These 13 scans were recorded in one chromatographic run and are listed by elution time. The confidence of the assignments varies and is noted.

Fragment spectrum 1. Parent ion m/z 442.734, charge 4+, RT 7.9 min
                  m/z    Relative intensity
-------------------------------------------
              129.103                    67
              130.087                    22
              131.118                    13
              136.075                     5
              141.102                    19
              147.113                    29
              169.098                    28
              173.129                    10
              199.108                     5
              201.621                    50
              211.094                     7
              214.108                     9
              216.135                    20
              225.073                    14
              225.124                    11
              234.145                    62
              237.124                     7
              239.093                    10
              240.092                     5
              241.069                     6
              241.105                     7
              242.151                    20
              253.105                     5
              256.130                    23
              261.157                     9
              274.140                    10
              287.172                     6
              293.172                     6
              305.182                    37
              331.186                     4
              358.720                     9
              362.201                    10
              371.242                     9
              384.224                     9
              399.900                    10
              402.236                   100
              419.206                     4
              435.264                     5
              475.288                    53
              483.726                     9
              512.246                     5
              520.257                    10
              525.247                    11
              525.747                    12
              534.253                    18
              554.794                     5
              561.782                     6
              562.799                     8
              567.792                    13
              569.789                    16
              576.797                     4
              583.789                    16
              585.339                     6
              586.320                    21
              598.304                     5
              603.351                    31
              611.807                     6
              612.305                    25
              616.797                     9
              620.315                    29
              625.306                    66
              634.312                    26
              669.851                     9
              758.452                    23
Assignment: N[+0.9840]GSQRRHETVTVPASK
Confidence in the match: 95%
Mods: deamidation on N1
Taxon: Nitrospira moscoviensis
Neutral mass: 1766.907 Da
Peak identities: 129.103 is y1-H2O+, 130.087 is y1-NH3+, 141.102 is int PA-CO, 147.113 is y1+, 169.098 is int PA, 201.621 is y4++, 216.135 is y2-H2O+, 234.145 is y2+, 242.151 is y5-H2O++, 256.130 is int PAS, 287.172 is y3-H2O+, 305.182 is y3+, 384.224 is y4-H2O+, 402.236 is y4+, 419.206 is b7++, 483.726 is b8++, 525.247 is b9-H2O++, 525.747 is b9-H2O++ iso1, 534.253 is b9++, 583.789 is b10++, 625.306 is b11-H2O++, 634.312 is b11++

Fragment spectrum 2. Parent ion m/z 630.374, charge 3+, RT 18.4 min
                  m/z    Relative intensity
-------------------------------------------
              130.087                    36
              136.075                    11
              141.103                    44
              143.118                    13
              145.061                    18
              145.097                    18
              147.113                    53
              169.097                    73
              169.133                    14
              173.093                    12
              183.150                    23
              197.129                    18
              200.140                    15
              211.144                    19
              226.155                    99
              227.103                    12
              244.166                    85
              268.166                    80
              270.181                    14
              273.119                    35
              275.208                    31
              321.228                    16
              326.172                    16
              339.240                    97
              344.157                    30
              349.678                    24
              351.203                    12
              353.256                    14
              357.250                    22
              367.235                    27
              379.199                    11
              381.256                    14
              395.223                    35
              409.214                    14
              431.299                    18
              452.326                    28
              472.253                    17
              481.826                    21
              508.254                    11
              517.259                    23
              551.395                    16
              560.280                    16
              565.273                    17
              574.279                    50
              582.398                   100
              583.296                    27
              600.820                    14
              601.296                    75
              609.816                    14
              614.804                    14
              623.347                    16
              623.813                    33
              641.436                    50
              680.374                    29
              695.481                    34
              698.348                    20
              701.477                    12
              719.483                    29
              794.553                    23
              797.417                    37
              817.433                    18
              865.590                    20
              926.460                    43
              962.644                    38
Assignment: SGQAKEPVEPAVLPKLPK as its M+1 isotope
Confidence in the match: 99%
Mods: none
Taxon: Nitrospira moscoviensis
Neutral mass: 1888.100 Da (M+1 peak)
Peak identities: 130.087 is y1-NH3+, 145.061 is b2+, 147.113 is y1+, 226.155 is y2-H2O+, 244.166 is y2+, 268.166 is int PAV, 273.119 is b3+, 326.172 is int EPV, 339.240 is y3-H2O+, 344.157 is b4+, 349.678 is b7++, 357.250 is y3+, 452.326 is int LPKL, 472.253 is b5+, 481.826 is y9++, 582.398 is y5+, 601.296 is b6+, 695.481 is y6+, 698.348 is b7+, 794.553 is y7+, 797.417 is b8+, 865.590 is y8+, 926.460 is b9+, 962.644 is y9+

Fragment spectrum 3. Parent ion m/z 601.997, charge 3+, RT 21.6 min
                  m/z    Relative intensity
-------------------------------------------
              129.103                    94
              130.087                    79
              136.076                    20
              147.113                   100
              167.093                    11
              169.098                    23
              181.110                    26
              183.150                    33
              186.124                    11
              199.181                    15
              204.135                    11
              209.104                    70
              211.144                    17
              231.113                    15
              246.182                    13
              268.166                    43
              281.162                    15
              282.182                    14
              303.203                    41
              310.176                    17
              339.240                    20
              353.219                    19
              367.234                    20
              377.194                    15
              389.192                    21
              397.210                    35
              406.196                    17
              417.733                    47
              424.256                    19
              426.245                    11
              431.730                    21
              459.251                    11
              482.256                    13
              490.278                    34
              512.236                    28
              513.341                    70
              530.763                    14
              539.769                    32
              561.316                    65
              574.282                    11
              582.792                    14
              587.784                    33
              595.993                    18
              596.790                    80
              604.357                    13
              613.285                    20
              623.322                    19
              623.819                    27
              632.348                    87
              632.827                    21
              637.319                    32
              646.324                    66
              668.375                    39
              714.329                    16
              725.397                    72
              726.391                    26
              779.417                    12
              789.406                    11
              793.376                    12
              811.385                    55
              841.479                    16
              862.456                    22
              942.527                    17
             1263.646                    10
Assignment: unassigned
Neutral mass: 1802.969 Da

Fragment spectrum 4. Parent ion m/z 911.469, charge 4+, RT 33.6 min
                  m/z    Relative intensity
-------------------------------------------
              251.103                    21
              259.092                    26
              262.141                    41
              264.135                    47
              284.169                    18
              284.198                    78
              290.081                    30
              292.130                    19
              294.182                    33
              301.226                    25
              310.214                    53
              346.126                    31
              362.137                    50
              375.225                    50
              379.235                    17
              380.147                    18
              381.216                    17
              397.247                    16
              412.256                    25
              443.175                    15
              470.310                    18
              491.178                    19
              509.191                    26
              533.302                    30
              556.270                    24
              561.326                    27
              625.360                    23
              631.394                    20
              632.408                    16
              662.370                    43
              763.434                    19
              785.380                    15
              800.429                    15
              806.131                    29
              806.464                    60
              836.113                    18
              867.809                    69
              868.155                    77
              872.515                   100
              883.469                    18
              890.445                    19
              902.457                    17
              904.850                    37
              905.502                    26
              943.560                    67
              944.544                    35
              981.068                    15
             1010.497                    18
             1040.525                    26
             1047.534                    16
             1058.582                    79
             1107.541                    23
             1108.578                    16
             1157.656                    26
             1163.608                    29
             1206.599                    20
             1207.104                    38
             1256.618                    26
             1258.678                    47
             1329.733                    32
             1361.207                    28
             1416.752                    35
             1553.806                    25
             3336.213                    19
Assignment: GILQYSEEPIVSIDQKGDDHSATVDAPLTSVIDK as its M+2 isotope
Confidence in the match: 90%
Mods: none
Taxon: Nitrospira moscoviensis
Neutral mass: 3641.847 Da (M+2 peak)
Peak identities: 262.141 is y2+, 284.198 is b3+, 310.214 is int PIV, 346.126 is int SEE, 362.137 is int YSE-H2O, 375.225 is y3+, 380.147 is int YSE, 397.247 is int PIVS, 412.256 is b4+, 443.175 is int SEEP, 509.191 is int YSEE, 561.326 is y5+, 625.360 is int PIVSID, 662.370 is y6+, 872.515 is y8+, 943.560 is y9+, 1040.525 is y20-NH3++, 1058.582 is y10+, 1157.656 is y11+, 1206.599 is y23++, 1207.104 is y23++ iso1, 1258.678 is y12+, 1329.733 is y13+, 1361.207 is y26++, 1416.752 is y14+, 1553.806 is y15+

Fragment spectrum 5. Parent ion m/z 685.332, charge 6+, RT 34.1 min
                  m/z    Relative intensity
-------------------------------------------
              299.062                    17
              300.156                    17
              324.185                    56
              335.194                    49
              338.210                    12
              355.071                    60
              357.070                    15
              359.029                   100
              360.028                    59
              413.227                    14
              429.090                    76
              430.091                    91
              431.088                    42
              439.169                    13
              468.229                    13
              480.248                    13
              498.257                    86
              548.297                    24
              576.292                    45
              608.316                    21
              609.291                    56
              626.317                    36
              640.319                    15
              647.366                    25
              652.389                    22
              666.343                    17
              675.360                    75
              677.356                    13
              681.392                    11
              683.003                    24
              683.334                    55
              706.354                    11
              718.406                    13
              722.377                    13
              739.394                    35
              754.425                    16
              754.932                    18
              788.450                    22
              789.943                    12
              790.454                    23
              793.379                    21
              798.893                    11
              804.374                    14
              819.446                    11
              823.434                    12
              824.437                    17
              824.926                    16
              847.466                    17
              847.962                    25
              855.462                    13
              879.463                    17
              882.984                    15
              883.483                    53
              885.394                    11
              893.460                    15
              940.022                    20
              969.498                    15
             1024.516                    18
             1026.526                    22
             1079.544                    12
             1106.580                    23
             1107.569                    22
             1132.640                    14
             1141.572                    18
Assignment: AGRQYVIFGNHSLFGHFDWANTGYSHDGVMLQYSTK as its M+3 isotope
Confidence in the match: 80%
Also possible: other 20%
Neutral mass: 4105.948 Da (M+3 peak)
Peak identities: 335.194 is y3+, 413.227 is b4+, 480.248 is y4-H2O+, 498.257 is y4+, 548.297 is a5+, 576.292 is b5+, 608.316 is y5-H2O+, 609.291 is y5-NH3+, 626.317 is y5+, 647.366 is a6+, 675.360 is b6+, 683.003 is b18+++, 683.334 is y12++, 722.377 is b13++, 739.394 is y6+, 788.450 is b7+, 793.379 is y14++, 824.437 is b15++, 969.498 is y8+, 1026.526 is y9+, 1106.580 is b10+, 1141.572 is y10+

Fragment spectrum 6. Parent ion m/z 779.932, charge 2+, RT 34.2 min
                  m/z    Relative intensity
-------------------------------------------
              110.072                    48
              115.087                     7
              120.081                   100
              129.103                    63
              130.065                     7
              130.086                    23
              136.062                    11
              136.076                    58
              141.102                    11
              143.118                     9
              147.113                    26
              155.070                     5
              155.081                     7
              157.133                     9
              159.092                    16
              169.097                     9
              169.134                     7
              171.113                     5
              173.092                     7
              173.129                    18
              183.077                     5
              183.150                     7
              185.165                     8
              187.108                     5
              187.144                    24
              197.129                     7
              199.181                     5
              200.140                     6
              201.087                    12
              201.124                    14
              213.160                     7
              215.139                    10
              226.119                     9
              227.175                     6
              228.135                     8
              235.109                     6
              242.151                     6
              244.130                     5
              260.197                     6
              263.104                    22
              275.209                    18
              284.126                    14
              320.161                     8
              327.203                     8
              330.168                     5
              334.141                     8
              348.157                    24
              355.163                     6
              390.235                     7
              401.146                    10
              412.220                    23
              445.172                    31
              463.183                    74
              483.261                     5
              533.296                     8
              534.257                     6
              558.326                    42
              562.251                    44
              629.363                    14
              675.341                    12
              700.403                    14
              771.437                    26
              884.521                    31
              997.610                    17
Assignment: [+27.9949]-TAFDVILAAAPADKK
Confidence in the match: 90%
Mods: formylation on the N-terminus
Taxon: Nitrospira moscoviensis
Neutral mass: 1557.849 Da
Peak identities: 120.081 is imm(F), 129.103 is y1-H2O+, 130.086 is y1-NH3+, 141.102 is int AP-CO, 147.113 is y1+, 169.097 is int AP, 173.092 is a2+, 183.077 is b2-H2O+, 185.165 is int VI-CO, 199.181 is int IL-CO, 201.087 is b2+, 213.160 is int VI, 227.175 is int IL, 235.109 is int FD-CO, 244.130 is int DK, 263.104 is int FD, 275.209 is y2+, 284.126 is int PAD, 320.161 is a3+, 327.203 is int LAAA, 334.141 is int AFD, 348.157 is b3+, 355.163 is int APAD, 390.235 is y3+, 412.220 is int PADK, 445.172 is b4-H2O+, 463.183 is b4+, 534.257 is a5+, 558.326 is y5+, 562.251 is b5+, 629.363 is y6+, 675.341 is b6+, 700.403 is y7+, 771.437 is y8+, 884.521 is y9+, 997.610 is y10+

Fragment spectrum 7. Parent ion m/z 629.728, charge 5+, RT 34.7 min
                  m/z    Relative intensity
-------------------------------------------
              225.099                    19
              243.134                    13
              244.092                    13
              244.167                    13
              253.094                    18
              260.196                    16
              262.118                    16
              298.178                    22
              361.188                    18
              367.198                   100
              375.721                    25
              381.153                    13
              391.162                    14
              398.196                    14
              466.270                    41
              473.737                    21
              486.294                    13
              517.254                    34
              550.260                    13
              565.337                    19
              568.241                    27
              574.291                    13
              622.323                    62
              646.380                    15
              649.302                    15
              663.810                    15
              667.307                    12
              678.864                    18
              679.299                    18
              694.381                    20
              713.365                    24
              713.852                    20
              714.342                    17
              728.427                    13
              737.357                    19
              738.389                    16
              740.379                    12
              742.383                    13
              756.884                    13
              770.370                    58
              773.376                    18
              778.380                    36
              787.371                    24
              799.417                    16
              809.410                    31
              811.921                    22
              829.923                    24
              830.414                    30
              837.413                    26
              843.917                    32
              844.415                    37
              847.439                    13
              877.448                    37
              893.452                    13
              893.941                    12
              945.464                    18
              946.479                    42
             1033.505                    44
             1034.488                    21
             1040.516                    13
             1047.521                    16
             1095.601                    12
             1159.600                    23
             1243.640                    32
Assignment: LTFRM[+15.9949]LYAFHENFVLPLSHDEVVYGK as its M+3 isotope
Confidence in the match: 98%
Mods: oxidation on M5
Taxon: Nitrospira moscoviensis
Neutral mass: 3143.604 Da (M+3 peak)
Peak identities: 225.099 is int SH, 244.092 is int EN, 253.094 is int HD, 262.118 is int NF, 298.178 is int PLS, 361.188 is int NFV, 367.198 is y3+, 381.153 is int HEN, 391.162 is int ENF, 466.270 is y4+, 473.737 is y8++, 517.254 is y9++, 565.337 is y5+, 622.323 is y11++, 678.864 is y12++, 694.381 is y6+, 713.365 is b11++, 770.370 is b12++, 809.410 is y7+, 843.917 is b13++, 844.415 is b13++ iso1, 893.452 is b14++, 946.479 is y8+, 1033.505 is y9+, 1095.601 is b9-CH4SO+, 1159.600 is b9+, 1243.640 is y11+

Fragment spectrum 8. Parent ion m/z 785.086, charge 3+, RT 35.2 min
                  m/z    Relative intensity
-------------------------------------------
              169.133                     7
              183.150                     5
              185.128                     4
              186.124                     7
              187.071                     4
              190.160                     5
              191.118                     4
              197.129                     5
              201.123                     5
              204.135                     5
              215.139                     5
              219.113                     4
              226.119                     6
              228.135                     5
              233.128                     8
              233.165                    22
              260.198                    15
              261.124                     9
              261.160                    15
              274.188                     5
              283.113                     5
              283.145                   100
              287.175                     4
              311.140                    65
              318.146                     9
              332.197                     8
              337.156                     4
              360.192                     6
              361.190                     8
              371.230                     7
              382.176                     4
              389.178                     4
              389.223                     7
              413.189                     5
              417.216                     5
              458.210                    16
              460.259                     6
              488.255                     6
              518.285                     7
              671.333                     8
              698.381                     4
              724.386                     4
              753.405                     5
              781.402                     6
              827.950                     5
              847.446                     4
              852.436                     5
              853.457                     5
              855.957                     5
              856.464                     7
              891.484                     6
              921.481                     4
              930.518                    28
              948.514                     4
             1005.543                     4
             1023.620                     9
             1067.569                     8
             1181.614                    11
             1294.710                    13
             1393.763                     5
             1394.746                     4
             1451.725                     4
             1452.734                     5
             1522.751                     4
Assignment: FYFLAGPYVLNHPTTIEEIK as its M+1 isotope
Confidence in the match: 99%
Mods: none
Taxon: Nitrospira moscoviensis
Neutral mass: 2352.236 Da (M+1 peak)
Peak identities: 185.128 is int LA, 197.129 is int TI-H2O, 215.139 is int TI, 226.119 is int AGP, 228.135 is int LN, 233.128 is int PY-CO, 233.165 is int FL-CO, 260.198 is y2+, 261.124 is int PY, 261.160 is int FL, 283.145 is a2+, 311.140 is b2+, 318.146 is int GPY, 332.197 is int FLA, 360.192 is int PYV, 371.230 is y3-H2O+, 389.223 is int FLAG, 417.216 is int GPYV, 458.210 is b3+, 518.285 is y4+, 847.446 is y15-NH3++, 852.436 is b15-H2O++, 855.957 is y15++, 856.464 is y15++ iso1, 891.484 is y16++, 930.518 is y8+, 1067.569 is y9+, 1181.614 is y10+, 1294.710 is y11+, 1393.763 is y12+

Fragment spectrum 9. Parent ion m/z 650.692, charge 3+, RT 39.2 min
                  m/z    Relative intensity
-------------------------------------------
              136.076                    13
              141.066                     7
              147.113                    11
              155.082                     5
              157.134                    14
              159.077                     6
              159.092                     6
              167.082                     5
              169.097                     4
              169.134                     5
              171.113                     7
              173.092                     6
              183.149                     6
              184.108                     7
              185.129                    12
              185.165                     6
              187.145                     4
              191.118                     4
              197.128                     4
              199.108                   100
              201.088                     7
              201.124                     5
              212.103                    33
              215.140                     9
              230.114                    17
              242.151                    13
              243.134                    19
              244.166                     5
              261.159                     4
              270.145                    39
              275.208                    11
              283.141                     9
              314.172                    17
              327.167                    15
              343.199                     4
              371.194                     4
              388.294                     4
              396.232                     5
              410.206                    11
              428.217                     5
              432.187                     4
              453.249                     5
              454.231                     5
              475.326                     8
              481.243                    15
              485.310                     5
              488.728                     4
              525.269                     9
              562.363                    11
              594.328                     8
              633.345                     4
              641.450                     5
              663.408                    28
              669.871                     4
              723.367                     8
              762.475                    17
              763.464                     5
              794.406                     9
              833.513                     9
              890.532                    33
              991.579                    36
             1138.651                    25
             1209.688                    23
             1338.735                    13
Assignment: [+27.9949]-VAAGTALEAFTGAVTSSLKK
Confidence in the match: 85%
Also possible: other 15%
Mods: formylation on the N-terminus
Taxon: Nitrospira moscoviensis
Neutral mass: 1949.054 Da
Peak identities: 141.066 is int GT-H2O, 147.113 is y1+, 155.082 is int TA-H2O, 157.134 is int AL-CO, 159.077 is int GT, 171.113 is a2+, 173.092 is int TA, 185.129 is int AL, 199.108 is b2+, 201.088 is int EA, 201.124 is int VT, 212.103 is int AGT-H2O, 215.140 is int LE-CO, 230.114 is int AGT, 242.151 is a3+, 243.134 is int LE, 270.145 is b3+, 275.208 is y2+, 314.172 is int ALE, 327.167 is b4+, 343.199 is int GTAL, 388.294 is y3+, 410.206 is b5-H2O+, 428.217 is b5+, 475.326 is y4+, 481.243 is b6-H2O+, 562.363 is y5+, 594.328 is b7-H2O+, 663.408 is y6+, 669.871 is y13++, 723.367 is b8-H2O+, 762.475 is y7+, 794.406 is b9-H2O+, 833.513 is y8+, 890.532 is y9+, 991.579 is y10+, 1138.651 is y11+, 1209.688 is y12+, 1338.735 is y13+

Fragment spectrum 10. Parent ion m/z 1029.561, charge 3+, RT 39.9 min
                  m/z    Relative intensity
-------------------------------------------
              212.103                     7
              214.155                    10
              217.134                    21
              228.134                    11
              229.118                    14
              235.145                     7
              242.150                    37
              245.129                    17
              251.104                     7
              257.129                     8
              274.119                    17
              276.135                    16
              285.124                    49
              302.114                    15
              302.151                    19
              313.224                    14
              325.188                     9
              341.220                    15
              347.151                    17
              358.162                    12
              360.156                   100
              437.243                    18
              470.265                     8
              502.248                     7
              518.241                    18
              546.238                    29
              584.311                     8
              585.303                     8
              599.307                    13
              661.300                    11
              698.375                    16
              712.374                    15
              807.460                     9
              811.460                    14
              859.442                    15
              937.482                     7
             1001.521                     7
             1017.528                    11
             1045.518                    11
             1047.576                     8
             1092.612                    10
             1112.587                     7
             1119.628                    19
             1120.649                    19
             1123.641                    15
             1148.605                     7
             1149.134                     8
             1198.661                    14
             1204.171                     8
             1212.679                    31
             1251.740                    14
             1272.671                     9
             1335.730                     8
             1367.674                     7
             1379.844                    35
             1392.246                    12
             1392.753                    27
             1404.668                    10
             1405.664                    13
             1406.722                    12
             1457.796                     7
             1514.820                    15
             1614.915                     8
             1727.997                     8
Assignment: AGIVEEVLVGRKKPPLEFQFWPFDWP as its M+2 isotope
Confidence in the match: 90%
Mods: none
Taxon: Nitrospira moscoviensis
Neutral mass: 3085.661 Da (M+2 peak)
Peak identities: 214.155 is a3+, 242.150 is b3+, 302.151 is y2+, 313.224 is a4+, 341.220 is b4+, 358.162 is int VEE, 360.156 is int PFD, 437.243 is int PPLE, 470.265 is b5+, 546.238 is y4-H2O+, 584.311 is int PPLEF, 599.307 is b6+, 661.300 is y5+, 698.375 is b7+, 712.374 is int PPLEFQ, 811.460 is b8+, 1119.628 is b20++, 1123.641 is b11+, 1204.171 is b21-NH3++, 1212.679 is b21++, 1251.740 is b12+, 1379.844 is b13+, 1392.246 is b24++, 1392.753 is b24++ iso1

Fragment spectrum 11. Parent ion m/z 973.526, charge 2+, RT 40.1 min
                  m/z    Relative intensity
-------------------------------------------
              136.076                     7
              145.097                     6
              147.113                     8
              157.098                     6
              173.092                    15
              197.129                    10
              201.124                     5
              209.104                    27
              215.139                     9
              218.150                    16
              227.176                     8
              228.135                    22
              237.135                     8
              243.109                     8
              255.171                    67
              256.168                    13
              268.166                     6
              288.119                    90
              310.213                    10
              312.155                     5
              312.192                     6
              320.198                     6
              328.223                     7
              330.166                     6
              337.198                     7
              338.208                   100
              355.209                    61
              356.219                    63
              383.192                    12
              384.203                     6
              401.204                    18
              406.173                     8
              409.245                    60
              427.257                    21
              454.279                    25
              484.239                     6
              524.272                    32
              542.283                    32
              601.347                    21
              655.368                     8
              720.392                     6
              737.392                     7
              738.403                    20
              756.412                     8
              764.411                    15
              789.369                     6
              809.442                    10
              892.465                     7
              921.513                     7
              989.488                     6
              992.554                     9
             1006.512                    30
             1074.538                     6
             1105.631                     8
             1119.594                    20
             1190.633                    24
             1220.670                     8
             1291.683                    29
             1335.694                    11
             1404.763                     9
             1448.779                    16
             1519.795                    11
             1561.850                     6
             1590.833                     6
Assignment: [+27.9949]-ILTADLTAINQYFVHAK
Confidence in the match: 90%
Mods: formylation on the N-terminus
Taxon: Nitrospira moscoviensis
Neutral mass: 1945.037 Da
Peak identities: 136.076 is imm(Y), 145.097 is int TA-CO, 147.113 is y1+, 173.092 is int TA, 197.129 is int LT-H2O, 201.124 is y2-NH3+, 209.104 is int HA, 215.139 is int LT, 218.150 is y2+, 227.176 is a2+, 228.135 is int IN, 237.135 is int VH, 243.109 is int NQ, 255.171 is b2+, 288.119 is int TAD, 312.155 is int DLT-H2O, 328.223 is a3+, 330.166 is int DLT, 337.198 is y3-H2O+, 338.208 is b3-H2O+, 355.209 is y3+, 356.219 is b3+, 384.203 is int FVH, 401.204 is int LTAD, 406.173 is int NQY, 409.245 is b4-H2O+, 427.257 is b4+, 454.279 is y4+, 524.272 is b5-H2O+, 542.283 is b5+, 601.347 is y5+, 655.368 is b6+, 738.403 is b7-H2O+, 756.412 is b7+, 764.411 is y6+, 809.442 is b8-H2O+, 892.465 is y7+, 989.488 is y8-NH3+, 1006.512 is y8+, 1119.594 is y9+, 1190.633 is y10+, 1291.683 is y11+, 1404.763 is y12+, 1519.795 is y13+, 1590.833 is y14+

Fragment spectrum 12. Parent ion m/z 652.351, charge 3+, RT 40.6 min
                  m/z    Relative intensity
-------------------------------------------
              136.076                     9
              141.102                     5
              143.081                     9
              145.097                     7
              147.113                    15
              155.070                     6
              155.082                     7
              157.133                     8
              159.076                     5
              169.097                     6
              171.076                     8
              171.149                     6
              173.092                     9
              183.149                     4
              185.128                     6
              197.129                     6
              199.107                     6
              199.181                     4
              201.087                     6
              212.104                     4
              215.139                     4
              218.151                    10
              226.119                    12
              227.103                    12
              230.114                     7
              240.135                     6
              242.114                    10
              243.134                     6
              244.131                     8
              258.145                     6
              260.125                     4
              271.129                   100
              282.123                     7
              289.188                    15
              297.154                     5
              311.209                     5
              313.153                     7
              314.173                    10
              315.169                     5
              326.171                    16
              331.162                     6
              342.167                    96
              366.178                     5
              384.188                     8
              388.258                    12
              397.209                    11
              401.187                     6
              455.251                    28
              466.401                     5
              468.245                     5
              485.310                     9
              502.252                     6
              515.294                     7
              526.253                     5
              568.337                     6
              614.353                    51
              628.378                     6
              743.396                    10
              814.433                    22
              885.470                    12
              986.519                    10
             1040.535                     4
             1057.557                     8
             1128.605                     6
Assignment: [+27.9949]-LEALLTSAAATAAEPEVAAK
Confidence in the match: 90%
Mods: formylation on the N-terminus
Taxon: Nitrospira moscoviensis
Neutral mass: 1954.031 Da
Peak identities: 143.081 is int AA, 145.097 is y3++, 147.113 is y1+, 155.082 is int AT-H2O, 157.133 is int AL-CO, 159.076 is int SA, 173.092 is int AT, 185.128 is int AL, 197.129 is int LT-H2O, 199.107 is int EP-CO, 201.087 is int EA, 212.104 is int SAA-H2O, 215.139 is int LT, 218.151 is y2+, 226.119 is int AAT-H2O, 227.103 is int EP, 230.114 is int SAA, 242.114 is int TSA-H2O, 243.134 is a2+, 244.131 is int AAT, 260.125 is int TSA, 271.129 is b2+, 289.188 is y3+, 314.173 is a3+, 315.169 is int AAAT, 326.171 is int PEV, 331.162 is int TSAA, 342.167 is b3+, 388.258 is y4+, 397.209 is int PEVA, 455.251 is b4+, 468.245 is int PEVAA, 568.337 is b5+, 614.353 is y6+, 743.396 is y7+, 814.433 is y8+, 885.470 is y9+, 986.519 is y10+, 1040.535 is y11-NH3+, 1057.557 is y11+

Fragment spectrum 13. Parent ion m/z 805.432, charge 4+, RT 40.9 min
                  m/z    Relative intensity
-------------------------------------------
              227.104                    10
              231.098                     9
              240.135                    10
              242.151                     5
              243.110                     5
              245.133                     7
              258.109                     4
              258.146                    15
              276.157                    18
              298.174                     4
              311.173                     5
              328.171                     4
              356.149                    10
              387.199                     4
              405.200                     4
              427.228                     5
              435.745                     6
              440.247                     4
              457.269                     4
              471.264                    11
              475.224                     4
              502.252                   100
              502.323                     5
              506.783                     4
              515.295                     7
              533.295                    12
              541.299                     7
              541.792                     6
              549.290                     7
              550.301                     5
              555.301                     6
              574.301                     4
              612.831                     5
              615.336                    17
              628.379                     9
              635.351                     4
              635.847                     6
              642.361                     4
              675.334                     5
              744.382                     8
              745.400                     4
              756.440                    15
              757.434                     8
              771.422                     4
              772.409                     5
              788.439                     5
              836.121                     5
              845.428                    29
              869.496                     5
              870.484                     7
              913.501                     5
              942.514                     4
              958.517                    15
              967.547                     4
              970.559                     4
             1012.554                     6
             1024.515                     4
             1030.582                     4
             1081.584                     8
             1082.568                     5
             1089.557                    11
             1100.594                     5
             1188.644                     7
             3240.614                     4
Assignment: VSRTALQNAASVAALMLTTEVMITEIPEEK as its M+2 isotope
Confidence in the match: 99%
Mods: none
Taxon: Nitrospira moscoviensis
Neutral mass: 3217.699 Da (M+2 peak)
Peak identities: 227.104 is int PE, 231.098 is int TE, 242.151 is int LQ, 243.110 is int QN, 245.133 is int LM, 258.146 is y2-H2O+, 276.157 is y2+, 356.149 is int PEE, 405.200 is y3+, 427.228 is b4-NH3+, 435.745 is b8++, 457.269 is int ITEI, 471.264 is b9++, 475.224 is int MITE, 502.252 is y4+, 506.783 is b10++, 515.295 is b5+, 541.299 is b11-H2O++, 541.792 is b11-NH3++, 550.301 is b11++, 615.336 is y5+, 628.379 is b6+, 635.351 is b13++, 635.847 is b13++ iso1, 744.382 is y6+, 756.440 is b7+, 845.428 is y7+, 870.484 is b8+, 958.517 is y8+, 1012.554 is b10+, 1081.584 is b11-H2O+, 1082.568 is b11-NH3+, 1089.557 is y9+

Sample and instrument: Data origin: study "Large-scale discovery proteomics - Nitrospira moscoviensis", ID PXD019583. Organism: Nitrospira moscoviensis. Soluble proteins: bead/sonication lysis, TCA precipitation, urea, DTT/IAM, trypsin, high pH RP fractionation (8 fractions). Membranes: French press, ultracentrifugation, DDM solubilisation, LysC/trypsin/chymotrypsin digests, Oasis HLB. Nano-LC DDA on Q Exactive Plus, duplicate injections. The sample: strain: M-1; genome: NZ_CP011801.1; material: cells; medium: NOB mineral salts medium with nitrite; setting: membrane bioreactor, steady state; extract: membrane protein fraction (DDM solubilised). Enzymatic digestion was performed using trypsin.